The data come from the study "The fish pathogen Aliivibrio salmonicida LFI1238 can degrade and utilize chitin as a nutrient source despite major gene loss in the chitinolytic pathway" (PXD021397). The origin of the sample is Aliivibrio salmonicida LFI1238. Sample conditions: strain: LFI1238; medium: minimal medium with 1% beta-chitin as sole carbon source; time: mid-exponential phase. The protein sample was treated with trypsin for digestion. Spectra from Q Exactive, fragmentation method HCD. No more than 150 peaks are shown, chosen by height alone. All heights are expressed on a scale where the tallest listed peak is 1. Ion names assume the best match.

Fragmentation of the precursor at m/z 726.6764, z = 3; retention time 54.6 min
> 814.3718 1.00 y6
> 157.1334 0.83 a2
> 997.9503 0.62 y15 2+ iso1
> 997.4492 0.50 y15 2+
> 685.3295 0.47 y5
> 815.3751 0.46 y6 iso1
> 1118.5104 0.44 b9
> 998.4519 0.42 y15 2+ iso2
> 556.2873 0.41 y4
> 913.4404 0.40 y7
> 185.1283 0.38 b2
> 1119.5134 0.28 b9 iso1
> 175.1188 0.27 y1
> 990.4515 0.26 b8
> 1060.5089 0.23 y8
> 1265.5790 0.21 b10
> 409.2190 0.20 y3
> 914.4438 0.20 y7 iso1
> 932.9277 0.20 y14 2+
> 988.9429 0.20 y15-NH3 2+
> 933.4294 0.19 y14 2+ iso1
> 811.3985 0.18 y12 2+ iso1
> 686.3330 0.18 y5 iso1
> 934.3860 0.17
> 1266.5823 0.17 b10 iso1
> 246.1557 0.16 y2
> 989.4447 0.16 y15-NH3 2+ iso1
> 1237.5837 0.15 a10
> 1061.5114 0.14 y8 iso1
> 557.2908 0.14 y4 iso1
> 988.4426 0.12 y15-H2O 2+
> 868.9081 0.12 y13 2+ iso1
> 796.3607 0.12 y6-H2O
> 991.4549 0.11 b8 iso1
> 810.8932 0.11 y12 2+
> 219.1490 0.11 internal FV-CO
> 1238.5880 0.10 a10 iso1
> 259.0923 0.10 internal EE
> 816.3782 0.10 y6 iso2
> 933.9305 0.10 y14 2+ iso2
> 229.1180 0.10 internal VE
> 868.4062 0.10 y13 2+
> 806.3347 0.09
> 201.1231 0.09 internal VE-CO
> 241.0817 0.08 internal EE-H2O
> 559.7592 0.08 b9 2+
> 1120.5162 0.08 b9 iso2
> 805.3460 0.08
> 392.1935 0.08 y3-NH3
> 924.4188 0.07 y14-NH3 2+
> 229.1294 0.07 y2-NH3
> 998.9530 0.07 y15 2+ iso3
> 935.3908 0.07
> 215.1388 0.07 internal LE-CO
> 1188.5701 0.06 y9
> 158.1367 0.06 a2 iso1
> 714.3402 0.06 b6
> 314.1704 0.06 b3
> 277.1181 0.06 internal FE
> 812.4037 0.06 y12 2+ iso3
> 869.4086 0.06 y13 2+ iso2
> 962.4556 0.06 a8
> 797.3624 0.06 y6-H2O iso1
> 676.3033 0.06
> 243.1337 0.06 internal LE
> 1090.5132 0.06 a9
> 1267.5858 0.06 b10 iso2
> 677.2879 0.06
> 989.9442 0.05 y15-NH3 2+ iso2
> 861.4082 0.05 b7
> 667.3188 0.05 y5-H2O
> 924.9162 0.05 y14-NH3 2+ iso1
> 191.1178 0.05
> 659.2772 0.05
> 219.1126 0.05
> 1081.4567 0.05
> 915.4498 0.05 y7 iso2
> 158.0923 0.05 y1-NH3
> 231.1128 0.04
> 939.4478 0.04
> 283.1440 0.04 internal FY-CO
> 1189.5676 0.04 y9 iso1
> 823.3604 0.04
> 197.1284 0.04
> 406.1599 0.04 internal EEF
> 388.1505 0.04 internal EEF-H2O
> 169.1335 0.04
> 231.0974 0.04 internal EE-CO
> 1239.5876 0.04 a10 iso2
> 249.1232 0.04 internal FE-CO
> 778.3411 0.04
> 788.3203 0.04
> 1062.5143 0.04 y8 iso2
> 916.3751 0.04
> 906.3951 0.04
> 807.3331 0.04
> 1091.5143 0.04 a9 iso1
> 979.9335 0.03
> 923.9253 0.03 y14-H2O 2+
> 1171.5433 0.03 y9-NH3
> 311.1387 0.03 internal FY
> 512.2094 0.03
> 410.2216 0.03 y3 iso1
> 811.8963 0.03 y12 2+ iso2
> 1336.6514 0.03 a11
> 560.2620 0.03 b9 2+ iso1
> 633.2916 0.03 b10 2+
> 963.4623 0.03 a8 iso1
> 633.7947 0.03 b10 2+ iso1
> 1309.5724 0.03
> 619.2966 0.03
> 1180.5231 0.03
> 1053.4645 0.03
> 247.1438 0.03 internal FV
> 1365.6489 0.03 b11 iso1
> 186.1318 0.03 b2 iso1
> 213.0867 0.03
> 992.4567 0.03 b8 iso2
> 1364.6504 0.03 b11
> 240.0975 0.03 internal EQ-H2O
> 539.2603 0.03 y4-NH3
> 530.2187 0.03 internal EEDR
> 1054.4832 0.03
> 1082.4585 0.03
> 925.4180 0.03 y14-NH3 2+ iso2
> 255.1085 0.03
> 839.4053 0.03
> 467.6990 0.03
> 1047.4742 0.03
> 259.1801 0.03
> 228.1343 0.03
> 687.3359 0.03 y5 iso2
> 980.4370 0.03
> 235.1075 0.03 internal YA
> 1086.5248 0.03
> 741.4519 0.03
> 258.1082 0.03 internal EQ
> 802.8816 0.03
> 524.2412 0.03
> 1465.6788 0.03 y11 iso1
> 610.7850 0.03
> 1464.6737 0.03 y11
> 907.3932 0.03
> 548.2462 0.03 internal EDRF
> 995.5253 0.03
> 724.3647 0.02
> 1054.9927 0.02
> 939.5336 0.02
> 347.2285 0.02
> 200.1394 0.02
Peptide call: ALEEDRFEQFVEEFYAR
How sure: confident
Could also be: nothing close
PTMs: none; Formula: C99H140N24O32; Calculated monoisotopic mass: 2177.0065 Da; Mass error: +0.4 ppm; Bonds covered: 15 of 16; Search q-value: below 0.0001; Neutral mass: 2177.007 Da